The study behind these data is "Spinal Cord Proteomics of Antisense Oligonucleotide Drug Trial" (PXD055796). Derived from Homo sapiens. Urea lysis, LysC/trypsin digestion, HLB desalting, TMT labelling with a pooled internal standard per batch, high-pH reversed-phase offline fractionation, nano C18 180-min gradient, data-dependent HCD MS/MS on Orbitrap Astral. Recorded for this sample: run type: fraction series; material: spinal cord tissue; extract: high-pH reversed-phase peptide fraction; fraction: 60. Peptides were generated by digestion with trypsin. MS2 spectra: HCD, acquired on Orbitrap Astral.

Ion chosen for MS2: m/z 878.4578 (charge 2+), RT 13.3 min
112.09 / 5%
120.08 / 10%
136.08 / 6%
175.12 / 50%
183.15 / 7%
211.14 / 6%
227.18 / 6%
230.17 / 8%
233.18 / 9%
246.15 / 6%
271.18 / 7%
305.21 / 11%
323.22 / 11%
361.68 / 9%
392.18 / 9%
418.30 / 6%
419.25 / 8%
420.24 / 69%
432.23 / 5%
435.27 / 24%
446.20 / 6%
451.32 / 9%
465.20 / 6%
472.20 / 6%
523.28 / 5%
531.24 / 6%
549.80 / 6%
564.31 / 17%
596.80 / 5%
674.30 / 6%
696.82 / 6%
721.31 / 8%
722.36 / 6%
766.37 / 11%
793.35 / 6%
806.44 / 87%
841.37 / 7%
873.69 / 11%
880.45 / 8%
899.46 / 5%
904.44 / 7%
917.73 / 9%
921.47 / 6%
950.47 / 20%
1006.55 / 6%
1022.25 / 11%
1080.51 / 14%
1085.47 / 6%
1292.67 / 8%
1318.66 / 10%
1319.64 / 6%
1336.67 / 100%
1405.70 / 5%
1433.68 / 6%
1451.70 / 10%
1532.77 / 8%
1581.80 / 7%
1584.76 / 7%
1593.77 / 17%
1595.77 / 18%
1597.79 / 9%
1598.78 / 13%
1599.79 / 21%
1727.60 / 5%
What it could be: {"[+304.2071]-N[+0.9840]GSGTLDLEEFLR": 0.99}
Modified residues: a TMTpro tag on the N-terminus and deamidation on N1
Precursor error: -0.0 ppm
Cleavages seen: 8 of 12
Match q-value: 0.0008
Protein: Calcyphosin (CAPS, Q13938)
Protein positions: 158-170
Species: Homo sapiens
Precursor neutral mass: 1754.901 Da
Residues whose order the peaks leave open: G2-S3, G4-T5, L8-E9, F11-L12
Peak labels:
112.09 → immonium R-NH3
120.08 → immonium F
175.12 → y1
271.18 → y2-NH3
305.21 → cleaved tag
420.24 → b1
435.27 → y3
564.31 → y4
596.80 → y10^2
722.36 → b5
806.44 → y6
904.44 → y7-NH3
921.47 → y7
950.47 → b7
1318.66 → y12-H2O
1319.64 → y12-NH3
1336.67 → y12
1451.70 → b11-NH3
1581.80 → b12